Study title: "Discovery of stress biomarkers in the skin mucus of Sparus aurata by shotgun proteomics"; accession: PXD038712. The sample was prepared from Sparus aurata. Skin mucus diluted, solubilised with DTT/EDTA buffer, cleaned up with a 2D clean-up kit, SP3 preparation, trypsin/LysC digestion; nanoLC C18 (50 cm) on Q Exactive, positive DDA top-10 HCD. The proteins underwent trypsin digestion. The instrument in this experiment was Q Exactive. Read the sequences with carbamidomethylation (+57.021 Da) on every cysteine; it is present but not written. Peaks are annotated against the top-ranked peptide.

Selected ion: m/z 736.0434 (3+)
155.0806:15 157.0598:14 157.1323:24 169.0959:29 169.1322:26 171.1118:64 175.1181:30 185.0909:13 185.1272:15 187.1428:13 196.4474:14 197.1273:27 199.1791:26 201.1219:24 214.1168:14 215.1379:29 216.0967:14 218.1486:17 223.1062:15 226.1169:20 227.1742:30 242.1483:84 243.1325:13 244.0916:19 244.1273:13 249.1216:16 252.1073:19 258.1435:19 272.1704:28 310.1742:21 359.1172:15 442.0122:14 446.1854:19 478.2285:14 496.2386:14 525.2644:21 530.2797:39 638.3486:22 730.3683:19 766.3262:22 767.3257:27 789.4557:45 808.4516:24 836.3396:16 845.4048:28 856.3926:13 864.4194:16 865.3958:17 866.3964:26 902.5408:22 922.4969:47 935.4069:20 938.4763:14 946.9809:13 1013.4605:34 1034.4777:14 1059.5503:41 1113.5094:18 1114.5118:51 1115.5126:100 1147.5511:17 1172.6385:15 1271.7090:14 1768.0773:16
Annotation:
310.1742: y2
525.2644: y4
638.3486: y5
808.4516: y7
922.4969: y8
1059.5503: y9
530.2797: y9++
1172.6385: y10
1271.7090: y11
938.4763: y16++
446.1854: b4
836.3396: b7
935.4069: b8
1034.4777: b9
1147.5511: b10
730.3683: p-NH3+++
359.1172: int. DNE
Call: SDKDNEFVVIHNGIITNYK (99%)
Modified residues: none | Formula: C98H152N26O32 | Bond coverage: 11 of 18 | Protein match: glutamine--fructose-6-phosphate transaminase (isomerizing) (GFPT2, A0A671WGV0) | Location: 113-131 | Species: Sparus aurata | Neutral mass: 2205.108 Da | Order not fixed by the main ion series: S1-K3, N5-F7, G13-I14, T16-N17, Y18-K19